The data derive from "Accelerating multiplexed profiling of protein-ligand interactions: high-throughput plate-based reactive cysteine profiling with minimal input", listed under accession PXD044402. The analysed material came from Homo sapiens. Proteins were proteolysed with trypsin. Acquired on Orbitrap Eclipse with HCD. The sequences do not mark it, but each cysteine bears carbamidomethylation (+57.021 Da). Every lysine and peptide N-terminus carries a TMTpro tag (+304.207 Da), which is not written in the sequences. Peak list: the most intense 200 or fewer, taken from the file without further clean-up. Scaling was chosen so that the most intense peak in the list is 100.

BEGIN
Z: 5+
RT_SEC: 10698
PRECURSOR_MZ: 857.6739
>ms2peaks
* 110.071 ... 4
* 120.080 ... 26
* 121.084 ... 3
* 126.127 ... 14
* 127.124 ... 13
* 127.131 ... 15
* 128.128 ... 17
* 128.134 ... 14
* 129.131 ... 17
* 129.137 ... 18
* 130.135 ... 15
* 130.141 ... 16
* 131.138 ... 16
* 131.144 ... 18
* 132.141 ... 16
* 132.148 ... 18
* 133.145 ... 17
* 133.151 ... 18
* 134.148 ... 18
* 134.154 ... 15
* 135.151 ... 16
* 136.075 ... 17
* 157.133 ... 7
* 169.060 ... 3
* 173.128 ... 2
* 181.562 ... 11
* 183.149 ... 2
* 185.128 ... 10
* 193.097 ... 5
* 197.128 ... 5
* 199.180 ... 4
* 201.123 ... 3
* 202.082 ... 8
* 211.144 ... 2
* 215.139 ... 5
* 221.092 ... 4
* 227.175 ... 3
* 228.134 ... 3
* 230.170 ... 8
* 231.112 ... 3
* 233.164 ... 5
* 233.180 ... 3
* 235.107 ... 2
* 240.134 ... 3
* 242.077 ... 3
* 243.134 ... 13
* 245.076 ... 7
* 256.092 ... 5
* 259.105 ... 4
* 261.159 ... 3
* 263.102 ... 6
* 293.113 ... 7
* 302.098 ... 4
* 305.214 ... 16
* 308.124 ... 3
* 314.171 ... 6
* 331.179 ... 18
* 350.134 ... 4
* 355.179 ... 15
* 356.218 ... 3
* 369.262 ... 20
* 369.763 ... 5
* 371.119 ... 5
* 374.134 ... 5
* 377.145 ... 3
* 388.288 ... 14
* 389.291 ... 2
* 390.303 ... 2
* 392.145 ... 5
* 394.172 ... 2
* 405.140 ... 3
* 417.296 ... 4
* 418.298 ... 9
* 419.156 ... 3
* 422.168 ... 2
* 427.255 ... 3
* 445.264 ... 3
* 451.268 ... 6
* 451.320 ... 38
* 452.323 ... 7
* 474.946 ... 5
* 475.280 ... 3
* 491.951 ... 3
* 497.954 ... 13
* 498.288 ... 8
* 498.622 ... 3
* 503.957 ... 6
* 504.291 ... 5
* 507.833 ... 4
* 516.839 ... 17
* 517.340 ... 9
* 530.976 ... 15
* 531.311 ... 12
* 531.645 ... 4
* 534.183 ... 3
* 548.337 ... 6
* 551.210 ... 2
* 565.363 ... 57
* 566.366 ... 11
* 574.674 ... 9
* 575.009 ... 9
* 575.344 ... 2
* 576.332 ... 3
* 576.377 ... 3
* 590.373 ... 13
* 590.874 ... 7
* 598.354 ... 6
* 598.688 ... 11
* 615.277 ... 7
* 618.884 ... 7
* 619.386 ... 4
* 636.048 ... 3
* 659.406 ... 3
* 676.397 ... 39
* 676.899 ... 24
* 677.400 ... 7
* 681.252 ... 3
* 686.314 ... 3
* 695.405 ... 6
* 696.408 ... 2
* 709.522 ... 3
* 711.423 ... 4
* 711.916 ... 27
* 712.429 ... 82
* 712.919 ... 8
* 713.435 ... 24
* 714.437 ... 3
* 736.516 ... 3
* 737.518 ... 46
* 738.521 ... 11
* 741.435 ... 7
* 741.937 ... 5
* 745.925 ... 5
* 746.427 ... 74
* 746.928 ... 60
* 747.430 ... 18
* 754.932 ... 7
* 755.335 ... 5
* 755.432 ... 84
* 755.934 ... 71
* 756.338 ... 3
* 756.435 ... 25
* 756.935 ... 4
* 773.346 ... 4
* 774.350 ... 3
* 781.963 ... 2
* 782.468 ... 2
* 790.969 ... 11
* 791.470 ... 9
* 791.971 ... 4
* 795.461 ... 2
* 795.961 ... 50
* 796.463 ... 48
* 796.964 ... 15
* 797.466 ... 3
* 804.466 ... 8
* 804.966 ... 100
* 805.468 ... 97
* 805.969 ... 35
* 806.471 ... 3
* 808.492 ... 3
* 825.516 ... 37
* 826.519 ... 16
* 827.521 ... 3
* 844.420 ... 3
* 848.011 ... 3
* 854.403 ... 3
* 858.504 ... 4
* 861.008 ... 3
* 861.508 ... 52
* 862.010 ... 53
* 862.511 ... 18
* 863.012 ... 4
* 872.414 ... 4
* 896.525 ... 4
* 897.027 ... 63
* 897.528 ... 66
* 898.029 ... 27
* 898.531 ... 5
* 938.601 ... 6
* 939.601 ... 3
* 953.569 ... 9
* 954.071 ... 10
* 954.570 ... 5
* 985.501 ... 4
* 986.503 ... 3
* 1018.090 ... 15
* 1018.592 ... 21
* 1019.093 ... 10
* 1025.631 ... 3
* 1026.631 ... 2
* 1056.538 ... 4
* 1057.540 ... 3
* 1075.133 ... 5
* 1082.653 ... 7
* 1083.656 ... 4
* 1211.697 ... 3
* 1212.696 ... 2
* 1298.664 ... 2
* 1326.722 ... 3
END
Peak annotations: 451.320: y1 +K, 565.363: y2 +N, 712.429: y3 +F, 825.516: y4 +I, 938.601: y5 +I, 1025.631: y6 +S, 1082.653: y7 +G, 1211.697: y8 +E, 1326.722: y9 +D, 737.518: b1 +K, 369.262: b1^2, 516.839: b4^2 +PPT, 590.373: b5^2 +F, 618.884: b6^2 +G, 676.397: b7^2 +D, 711.916: b8^2 +A, 755.432: b9^2 +S, 804.966: b10^2 +V, 861.508: b11^2 +I, 897.027: b12^2 +A, 953.569: b13^2 +L, 1018.090: b14^2 +E, 548.337: y2-NH3, 695.405: y3-NH3, 808.492: y4-NH3, 507.833: b4-H2O^2, 746.427: b9-H2O^2, 795.961: b10-H2O^2, 709.522: a1, 157.133: int. IA-CO, 173.128: int. SI-CO, 185.128: int. IA, 193.097: int. GY-CO, 199.180: int. LL-CO, 201.123: int. SI, 202.082: int. NS, 215.139: int. LE-CO, 221.092: int. GY, 227.175: int. LL, 228.134: int. LN, 233.164: int. IF-CO, 235.107: int. FD-CO, 243.134: int. LE, 245.076: int. DE, 259.105: int. NSG, 261.159: int. IF, 263.102: int. FD, 293.113: int. YE, 302.098: int. DEG, 308.124: int. SGY, 314.171: int. ALE, 350.134: int. GYE, 356.218: int. LEL, 374.134: int. EFD-H2O, 392.145: int. EFD, 422.168: int. NSGY, 427.255: int. IALE, 615.277: int. PPTFGD, 120.080: Imm-F, 136.075: Imm-Y, 305.214: intact tag, 126.127: tag reporter, 127.124: tag reporter, 127.131: tag reporter, 128.128: tag reporter, 128.134: tag reporter, 129.131: tag reporter, 129.137: tag reporter, 130.135: tag reporter, 130.141: tag reporter, 131.138: tag reporter, 131.144: tag reporter, 132.141: tag reporter, 132.148: tag reporter, 133.145: tag reporter, 133.151: tag reporter, 134.148: tag reporter, 134.154: tag reporter, 135.151: tag reporter, 121.084: Imm-F iso1, 369.763: b1^2 iso1, 452.323: y1 iso1, 517.340: b4^2 iso1, 566.366: y2 iso1, 590.874: b5^2 iso1, 619.386: b6^2 iso1, 676.899: b7^2 iso1, 677.400: b7^2 iso2, 696.408: y3-NH3 iso1, 713.435: y3 iso1, 714.437: y3 iso2, 738.521: b1 iso1, 746.928: b9-H2O^2 iso1, 747.430: b9-H2O^2 iso2, 755.934: b9^2 iso1, 756.435: b9^2 iso2, 756.935: b9^2 iso3, 796.463: b10-H2O^2 iso1, 796.964: b10-H2O^2 iso2, 797.466: b10-H2O^2 iso3, 805.468: b10^2 iso1, 805.969: b10^2 iso2, 806.471: b10^2 iso3, 826.519: y4 iso1, 827.521: y4 iso2, 862.010: b11^2 iso1, 862.511: b11^2 iso2, 863.012: b11^2 iso3, 897.528: b12^2 iso1, 898.029: b12^2 iso2, 898.531: b12^2 iso3, 939.601: y5 iso1, 954.071: b13^2 iso1, 954.570: b13^2 iso2, 1018.592: b14^2 iso1, 1019.093: b14^2 iso2, 1026.631: y6 iso1, 1083.656: y7 iso1, 1212.696: y8 iso1
Suggested sequence: KPPTFGDASVIALELLNSGYEFDEGSIIFNK (confidence 99%)
Modifications: only the fixed ones
Backbone bonds with an ion: 21 of 30
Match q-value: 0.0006
Source protein: ATP synthase F(1) complex subunit gamma, mitochondrial (ATP5F1C, P36542)
Organism: Homo sapiens
Precursor neutral mass: 4283.333 Da
Residues the ladder does not order: P2-T4, L15-F22